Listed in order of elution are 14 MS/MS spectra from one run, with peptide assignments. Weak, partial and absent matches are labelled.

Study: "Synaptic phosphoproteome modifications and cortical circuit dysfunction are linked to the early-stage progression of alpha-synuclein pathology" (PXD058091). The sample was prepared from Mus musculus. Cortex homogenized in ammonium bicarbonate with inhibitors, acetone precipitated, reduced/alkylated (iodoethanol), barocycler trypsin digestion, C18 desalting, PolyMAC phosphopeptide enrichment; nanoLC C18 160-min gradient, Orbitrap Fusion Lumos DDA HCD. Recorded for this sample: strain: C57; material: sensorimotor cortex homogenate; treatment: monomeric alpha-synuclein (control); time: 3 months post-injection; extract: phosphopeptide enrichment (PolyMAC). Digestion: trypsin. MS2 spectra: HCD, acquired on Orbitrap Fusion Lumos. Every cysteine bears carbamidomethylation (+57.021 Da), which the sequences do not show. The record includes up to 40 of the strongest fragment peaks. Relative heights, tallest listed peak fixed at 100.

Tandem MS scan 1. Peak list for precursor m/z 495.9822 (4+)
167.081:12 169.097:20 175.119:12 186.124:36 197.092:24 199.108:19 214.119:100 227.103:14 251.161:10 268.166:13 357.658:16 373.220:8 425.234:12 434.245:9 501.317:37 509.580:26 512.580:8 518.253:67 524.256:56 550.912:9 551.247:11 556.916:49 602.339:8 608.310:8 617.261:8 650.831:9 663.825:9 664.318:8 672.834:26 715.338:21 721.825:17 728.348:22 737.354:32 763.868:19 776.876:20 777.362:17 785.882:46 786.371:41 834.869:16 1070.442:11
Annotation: none
Peptide: no peptide assigned

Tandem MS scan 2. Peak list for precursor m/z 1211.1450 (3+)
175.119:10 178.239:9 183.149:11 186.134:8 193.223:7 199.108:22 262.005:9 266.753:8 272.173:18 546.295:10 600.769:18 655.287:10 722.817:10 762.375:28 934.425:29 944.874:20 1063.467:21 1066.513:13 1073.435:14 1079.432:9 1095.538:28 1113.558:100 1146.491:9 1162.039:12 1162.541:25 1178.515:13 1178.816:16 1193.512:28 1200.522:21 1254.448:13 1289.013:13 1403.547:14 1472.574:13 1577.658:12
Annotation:
- 175.12: y1+
- 199.11: b2+
- 546.30: y4+
- 600.77: y10++
- 762.38: y6+
- 934.43: y8+
- 944.87: y16++
- 1063.47: y9+
- 1079.43: y19-H3PO4++
- 1200.52: y10+
Peptide: TPTPLM[+15.9949]ANDSTETS[+79.9663]EAGEEEEDHEGDSENKER via the M+1 peak, 40%; or TPT[+79.9663]PLM[+15.9949]ANDSTETSEAGEEEEDHEGDSENKER via the M+1 peak, 20%; or TPTPLM[+15.9949]ANDS[+79.9663]TETSEAGEEEEDHEGDSENKER via the M+1 peak, 5%; or TPT[+79.9663]PLM[+15.9949]AN[+0.9840]DSTETSEAGEEEEDHEGDSENKER, 5%

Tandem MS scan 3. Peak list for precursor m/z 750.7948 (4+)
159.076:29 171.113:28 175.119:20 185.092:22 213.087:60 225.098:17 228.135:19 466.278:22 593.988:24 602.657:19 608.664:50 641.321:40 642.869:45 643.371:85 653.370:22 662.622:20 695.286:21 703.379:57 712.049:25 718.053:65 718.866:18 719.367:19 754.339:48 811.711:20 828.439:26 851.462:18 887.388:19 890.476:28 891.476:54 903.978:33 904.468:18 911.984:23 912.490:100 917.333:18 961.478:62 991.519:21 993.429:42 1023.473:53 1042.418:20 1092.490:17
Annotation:
- 171.11: b2+
- 175.12: y1+
- 466.28: y3+
- 695.29: y18+++
- 887.39: y16-H3PO4++
- 917.33: b9+
- 993.43: y18-H3PO4++
- 1023.47: y8+
- 1042.42: y18++
- 1092.49: y9-H3PO4+
Peptide: GLN[+0.9840]GCDSPDPDADDSVGHS[+79.9663]PESEDKYR, 85%

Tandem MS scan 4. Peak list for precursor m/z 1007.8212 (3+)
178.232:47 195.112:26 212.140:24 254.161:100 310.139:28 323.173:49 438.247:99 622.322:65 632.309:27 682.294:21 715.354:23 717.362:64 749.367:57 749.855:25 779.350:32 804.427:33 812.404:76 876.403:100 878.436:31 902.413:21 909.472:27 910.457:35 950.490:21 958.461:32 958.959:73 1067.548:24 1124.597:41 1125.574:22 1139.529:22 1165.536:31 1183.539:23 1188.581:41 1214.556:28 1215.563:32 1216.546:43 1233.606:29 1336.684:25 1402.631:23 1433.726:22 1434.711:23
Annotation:
- 254.16: b2+
- 310.14: internal PPD
- 323.17: internal PPQ
- 438.25: b4-H3PO4+
- 622.32: internal PTTPPQ
- 682.29: y6+
- 715.35: y7-CH4SO+
- 717.36: y14-CH4SO++
- 749.37: y14++
- 779.35: y7+
- 812.40: y8-CH4SO+
- 876.40: y8+
- 902.41: b8+
- 1188.58: y11+
- 1433.73: y14-CH4SO+
Peptide: RPTT[+79.9663]PAPTPTTPPQPPDPSKPPPGPM[+15.9949]QH via the M+1 peak, 60%; or RPT[+79.9663]TPAPTPTTPPQPPDPSKPPPGPM[+15.9949]QH via the M+1 peak, 15%; or RPTTPAPT[+79.9663]PTTPPQPPDPSKPPPGPM[+15.9949]QH via the M+1 peak, 10%

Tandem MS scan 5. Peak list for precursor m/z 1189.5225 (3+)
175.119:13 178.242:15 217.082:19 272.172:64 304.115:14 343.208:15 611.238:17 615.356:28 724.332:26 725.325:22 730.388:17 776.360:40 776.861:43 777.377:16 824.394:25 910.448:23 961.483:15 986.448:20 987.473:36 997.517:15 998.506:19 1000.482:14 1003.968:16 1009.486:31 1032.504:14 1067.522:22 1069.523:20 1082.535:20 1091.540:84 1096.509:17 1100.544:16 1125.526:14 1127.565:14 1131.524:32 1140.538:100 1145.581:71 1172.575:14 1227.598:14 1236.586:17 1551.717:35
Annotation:
- 175.12: y1+
- 217.08: b2+
- 272.17: y2+
- 304.12: b3+
- 343.21: y3+
- 615.36: y6+
- 730.39: y7+
- 776.36: y14++
- 776.86: y14++ M+1
- 824.39: y15-NH3++
- 987.47: y9+
- 1000.48: y19-NH3++
- 1551.72: y14+
Peptide: TDSFSNTASSPDATS[+79.9663]PTGPLPSDQHQEDSGKAPR via the M+1 peak, 25%; or TDSFSNTASS[+79.9663]PDATSPTGPLPSDQHQEDSGKAPR via the M+1 peak, 25%; or TDSFSNTAS[+79.9663]SPDATSPTGPLPSDQHQEDSGKAPR via the M+1 peak, 10%; or TDSFS[+79.9663]NTASSPDATSPTGPLPSDQHQEDSGKAPR via the M+1 peak, 5%

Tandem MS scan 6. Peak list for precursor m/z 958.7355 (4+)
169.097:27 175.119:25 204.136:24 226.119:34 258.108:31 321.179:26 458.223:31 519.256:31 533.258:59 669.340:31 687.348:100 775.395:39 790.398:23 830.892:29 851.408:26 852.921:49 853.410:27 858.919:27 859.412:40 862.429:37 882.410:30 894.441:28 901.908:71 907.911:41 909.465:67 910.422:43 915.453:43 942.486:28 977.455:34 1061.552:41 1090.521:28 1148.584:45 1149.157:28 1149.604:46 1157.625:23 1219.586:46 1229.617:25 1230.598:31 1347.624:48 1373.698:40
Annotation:
- 321.18: y3+
- 533.26: y5+
- 687.35: y13++
- 790.40: y7+
- 942.49: b8-H3PO4+
- 1061.55: y10+
- 1148.58: y11+
- 1229.62: b21++
- 1373.70: y13+
Peptide: M[+15.9949]NQLLSRT[+79.9663]PALSPQRPLTTQQPQSGTLKEPDSSK via the M+1 peak, 25%; or M[+15.9949]NQLLS[+79.9663]RTPALSPQRPLTTQQPQSGTLKEPDSSK via the M+1 peak, 20%; or M[+15.9949]NQLLSRTPALS[+79.9663]PQRPLTTQQPQSGTLKEPDSSK via the M+1 peak, 10%

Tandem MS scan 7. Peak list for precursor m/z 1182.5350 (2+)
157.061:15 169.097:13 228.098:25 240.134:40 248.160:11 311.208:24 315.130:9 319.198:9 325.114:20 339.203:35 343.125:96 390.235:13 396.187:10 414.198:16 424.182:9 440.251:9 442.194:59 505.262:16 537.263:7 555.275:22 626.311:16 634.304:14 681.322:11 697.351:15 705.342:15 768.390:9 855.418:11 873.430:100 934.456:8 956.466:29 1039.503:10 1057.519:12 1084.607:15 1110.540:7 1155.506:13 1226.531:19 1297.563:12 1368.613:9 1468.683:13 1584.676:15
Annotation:
- 315.13: b3+
- 1297.56: b12+
Peptide: QADPSPNCLADKPGDARDS[+79.9663]LR via the M+1 peak, 35%

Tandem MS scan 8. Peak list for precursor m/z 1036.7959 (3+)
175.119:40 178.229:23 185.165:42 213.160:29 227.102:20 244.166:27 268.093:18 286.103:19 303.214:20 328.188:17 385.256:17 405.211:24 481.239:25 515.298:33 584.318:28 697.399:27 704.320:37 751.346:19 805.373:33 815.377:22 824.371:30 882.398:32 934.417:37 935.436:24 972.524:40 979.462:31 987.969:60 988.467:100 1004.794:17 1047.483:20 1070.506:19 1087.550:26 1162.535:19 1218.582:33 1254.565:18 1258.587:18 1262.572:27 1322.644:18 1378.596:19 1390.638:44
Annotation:
- 175.12: y1+
- 286.10: b3-H3PO4+
- 405.21: y3+
- 704.32: y6+
- 805.37: y7+
- 815.38: b15++
- 934.42: y8+
- 1047.48: y9+
- 1162.54: y10+
- 1378.60: y12+
Peptide: DTS[+79.9663]LPKGDTPPPETITDTN[+0.9840]LETPSDTER, 85%

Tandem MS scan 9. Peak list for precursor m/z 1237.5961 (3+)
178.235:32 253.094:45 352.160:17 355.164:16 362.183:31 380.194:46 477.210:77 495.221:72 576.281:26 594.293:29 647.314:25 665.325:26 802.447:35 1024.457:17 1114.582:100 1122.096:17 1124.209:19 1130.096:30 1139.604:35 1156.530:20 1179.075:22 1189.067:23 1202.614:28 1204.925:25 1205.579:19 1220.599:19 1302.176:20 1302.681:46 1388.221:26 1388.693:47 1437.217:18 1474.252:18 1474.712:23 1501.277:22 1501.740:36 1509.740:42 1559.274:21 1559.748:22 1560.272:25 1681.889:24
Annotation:
- 253.09: internal HD
- 352.16: internal HDV
- 362.18: b3-H2O+
- 380.19: b3+
- 477.21: b4-H2O+
- 495.22: b4+
- 576.28: b5-H2O+
- 594.29: b5+
- 647.31: b6-H2O+
- 665.33: b6+
- 802.45: y8+
- 1114.58: y11+
- 1130.10: y23-H3PO4++
- 1179.08: y23++
- 1302.18: y27-H3PO4++
- 1302.68: y27-H3PO4++ M+1
- 1388.22: y29-H3PO4++
- 1437.22: y29++
- 1474.25: y31-H3PO4++
- 1509.74: y32-H3PO4++
- 1559.27: y33-H3PO4++
- 1681.89: y17+
Peptide: EIHDVAGDGDSLGSPGPTRS[+79.9663]PSLGNVPNTPASTISAR via the M+1 peak, 70%; or EIHDVAGDGDSLGSPGPT[+79.9663]RSPSLGNVPNTPASTISAR via the M+1 peak, 10%; or EIHDVAGDGDSLGSPGPTRSPS[+79.9663]LGNVPNTPASTISAR via the M+1 peak, 5%

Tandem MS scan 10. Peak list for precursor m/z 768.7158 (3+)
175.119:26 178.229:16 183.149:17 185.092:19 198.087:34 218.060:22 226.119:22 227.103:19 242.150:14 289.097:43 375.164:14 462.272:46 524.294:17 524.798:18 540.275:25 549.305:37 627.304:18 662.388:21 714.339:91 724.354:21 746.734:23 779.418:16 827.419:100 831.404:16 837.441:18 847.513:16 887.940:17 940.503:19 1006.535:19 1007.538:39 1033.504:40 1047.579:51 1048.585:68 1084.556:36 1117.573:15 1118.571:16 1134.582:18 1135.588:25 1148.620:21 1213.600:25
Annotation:
- 175.12: y1+
- 540.28: y4+
- 627.30: y5+
- 714.34: y6+
- 827.42: y7+
- 940.50: y8+
- 1084.56: y10+
- 1213.60: y11+
Peptide: RSSAGSLESNVEGSIISSPHMR via the M+3 peak, 80%; or RSSAGSLESN[+0.9840]VEGSIISSPHMR via the M+2 peak, 5%

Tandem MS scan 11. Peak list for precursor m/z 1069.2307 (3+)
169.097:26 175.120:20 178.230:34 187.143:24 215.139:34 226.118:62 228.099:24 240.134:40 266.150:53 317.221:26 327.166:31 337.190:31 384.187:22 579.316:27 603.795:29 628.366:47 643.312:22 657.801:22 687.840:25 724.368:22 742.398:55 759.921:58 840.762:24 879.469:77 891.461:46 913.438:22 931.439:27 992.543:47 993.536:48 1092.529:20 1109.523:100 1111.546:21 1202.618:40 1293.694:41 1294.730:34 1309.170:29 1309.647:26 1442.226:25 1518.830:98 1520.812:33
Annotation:
- 169.10: internal PA
- 187.14: internal IT-CO
- 215.14: internal IT
- 226.12: internal PQ
- 228.10: b3-H2O+
- 240.13: internal PAA
- 266.15: internal PPA
- 317.22: y3+
- 327.17: internal PQT
- 337.19: internal PPAA
- 579.32: internal PPAALE
- 603.80: b12++
- 628.37: y6+
- 643.31: b13-H2O++
- 687.84: b14++
- 742.40: y7+
- 759.92: y14++
- 879.47: y8+
- 992.54: y9+
- 1109.52: b11+
- 1293.69: y12+
- 1518.83: y14+
Peptide: SSAITS[+79.9663]PKGSLPPAALEPQTTVIHNPVDGIK, 40%; or S[+79.9663]SAITSPKGSLPPAALEPQTTVIHNPVDGIK, 15%; or SSAIT[+79.9663]SPKGSLPPAALEPQTTVIHNPVDGIK, 15%; or SS[+79.9663]AITSPKGSLPPAALEPQTTVIHNPVDGIK, 10%

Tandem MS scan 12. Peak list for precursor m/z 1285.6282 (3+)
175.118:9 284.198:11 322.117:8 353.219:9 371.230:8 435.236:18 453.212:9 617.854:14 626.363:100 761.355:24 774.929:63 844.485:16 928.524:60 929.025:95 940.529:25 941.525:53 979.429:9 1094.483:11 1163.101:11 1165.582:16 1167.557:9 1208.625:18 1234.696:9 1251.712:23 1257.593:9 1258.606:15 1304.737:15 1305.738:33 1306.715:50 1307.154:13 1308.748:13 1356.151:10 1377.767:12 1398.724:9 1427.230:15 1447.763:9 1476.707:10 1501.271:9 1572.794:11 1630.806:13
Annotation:
- 175.12: y1+
- 284.20: b3+
- 353.22: b4-H2O+
- 371.23: b4+
- 617.85: y12-NH3++
- 626.36: y12++
- 774.93: y15++
- 844.49: y8+
- 928.52: y18++
- 929.03: y18++ M+1
- 1234.70: y12-NH3+
- 1251.71: y12+
Peptide: GLLSQNGSFGPSPVSGGECS[+79.9663]PPLPAEPPGRPLSATLSR via the M+1 peak, 25%; or GLLSQNGSFGPS[+79.9663]PVSGGECSPPLPAEPPGRPLSATLSR via the M+1 peak, 20%; or GLLSQNGSFGPSPVS[+79.9663]GGECSPPLPAEPPGRPLSATLSR via the M+1 peak, 10%; or GLLSQNGS[+79.9663]FGPSPVSGGECSPPLPAEPPGRPLSATLSR via the M+1 peak, 5%

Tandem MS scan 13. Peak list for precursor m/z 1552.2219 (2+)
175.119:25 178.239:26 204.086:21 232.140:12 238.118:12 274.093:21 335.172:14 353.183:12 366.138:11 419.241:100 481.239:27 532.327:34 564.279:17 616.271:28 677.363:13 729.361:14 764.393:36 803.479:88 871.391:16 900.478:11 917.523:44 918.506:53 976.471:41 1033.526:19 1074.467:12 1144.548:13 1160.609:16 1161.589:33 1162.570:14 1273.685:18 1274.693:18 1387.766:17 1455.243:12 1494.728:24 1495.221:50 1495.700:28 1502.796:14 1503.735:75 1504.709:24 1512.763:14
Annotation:
- 175.12: y1+
- 335.17: b4-H2O+
- 353.18: b4+
- 419.24: y3+
- 481.24: b5+
- 532.33: y4+
- 564.28: b6-H2O+
- 677.36: b7-H2O+
- 764.39: b8-H3PO4+
- 803.48: y7+
- 900.48: y8-H2O+
- 918.51: y8+
- 1033.53: y9+
- 1144.55: y10-NH3+
- 1161.59: y10+
- 1274.69: y11+
- 1387.77: y12+
- 1502.80: y13+
Peptide: PGPTQTLS[+79.9663]PNGENNNDIIQDN[+0.9840]GTIIPFR, 90%

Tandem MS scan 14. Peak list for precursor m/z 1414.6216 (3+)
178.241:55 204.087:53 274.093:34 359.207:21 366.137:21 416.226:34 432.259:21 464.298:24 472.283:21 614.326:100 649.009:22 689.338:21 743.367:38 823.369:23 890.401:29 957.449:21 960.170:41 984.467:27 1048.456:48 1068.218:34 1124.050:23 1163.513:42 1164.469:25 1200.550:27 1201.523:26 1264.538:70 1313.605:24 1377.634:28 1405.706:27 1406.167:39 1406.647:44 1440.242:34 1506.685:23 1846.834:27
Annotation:
- 359.21: y3+
- 416.23: y4+
- 614.33: y6+
- 743.37: y7+
- 890.40: y8+
- 957.45: b10+
- 1048.46: y10+
- 1163.51: y11+
- 1200.55: y12-CH4SO+
- 1264.54: y12+
- 1377.63: y13+
Peptide: DVAGASWGNVS[+79.9663]GEEEEEEDGPAVLVEQLTDSAM[+15.9949]EPTGPSR via the M+1 peak, 50%; or DVAGASWGNVS[+79.9663]GEEEEEEDGPAVLVEQ[+0.9840]LTDSAM[+15.9949]EPTGPSR, 20%; or DVAGAS[+79.9663]WGNVSGEEEEEEDGPAVLVEQLTDSAM[+15.9949]EPTGPSR via the M+1 peak, 15%